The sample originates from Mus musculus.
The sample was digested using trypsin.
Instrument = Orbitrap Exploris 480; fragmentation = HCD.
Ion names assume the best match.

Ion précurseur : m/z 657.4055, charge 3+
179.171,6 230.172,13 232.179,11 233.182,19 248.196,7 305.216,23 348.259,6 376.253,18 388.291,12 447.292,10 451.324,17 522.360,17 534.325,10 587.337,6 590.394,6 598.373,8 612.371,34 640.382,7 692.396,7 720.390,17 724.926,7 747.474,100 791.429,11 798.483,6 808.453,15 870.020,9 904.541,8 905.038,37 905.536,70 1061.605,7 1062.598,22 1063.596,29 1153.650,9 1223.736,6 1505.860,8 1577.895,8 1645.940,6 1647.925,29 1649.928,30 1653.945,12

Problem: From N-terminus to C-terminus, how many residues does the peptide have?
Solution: Number of residues: 11.

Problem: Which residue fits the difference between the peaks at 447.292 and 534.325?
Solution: Measured gap 87.033 versus residue mass 87.032: a match to serine (S).

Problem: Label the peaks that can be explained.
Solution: 305.216: intact tag, 348.259: a1, 376.253: b1, 447.292: b2, 451.324: y1, 522.360: y2, 534.325: b3, 590.394: y5++, 612.371: b7++, 692.396: a5, 720.390: b5, 724.926: b9++, 747.474: y4, 791.429: b6, 1223.736: b7

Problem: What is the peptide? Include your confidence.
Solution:
#1 [+304.2071]-AASGEAK[+304.2071]PQAK[+304.2071] [0.99]

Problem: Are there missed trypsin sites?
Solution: No missed sites.

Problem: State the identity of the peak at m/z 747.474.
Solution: Peak at m/z 747.474, assigned y4: the last 4 residues (PQAK), charge 1+.

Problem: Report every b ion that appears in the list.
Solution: b1, b2, b3, b5, b6, b7 and b9.

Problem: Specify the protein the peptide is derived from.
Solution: Histone H1.2 (H1-2, P15864), residues 111 to 121.